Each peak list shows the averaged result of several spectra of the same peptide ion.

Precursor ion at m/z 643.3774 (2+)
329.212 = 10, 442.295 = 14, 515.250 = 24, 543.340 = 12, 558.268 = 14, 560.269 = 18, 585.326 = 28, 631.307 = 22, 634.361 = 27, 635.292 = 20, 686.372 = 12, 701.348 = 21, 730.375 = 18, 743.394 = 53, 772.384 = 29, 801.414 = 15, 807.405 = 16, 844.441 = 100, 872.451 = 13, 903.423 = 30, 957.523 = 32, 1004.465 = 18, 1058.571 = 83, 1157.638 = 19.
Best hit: KVTITGTPEAIR
Assignment confidence: 99%
Modified residues: none | Chemical formula: C56H100N16O18 | Calculated mass: 1284.7402 Da | Share of listed intensity explained: 60% | Order taken from the database: P8-R12
Marked peaks:
y8	844.441
y10	1058.571
y7	743.394
y9	957.523
y5	585.326
p-18^2+	634.361
y11	1157.638
b4	442.295
y6	686.372
b5	543.340
b3	329.212

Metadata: Source organism: Zea mays. The technique used to fragment the peptides was CID.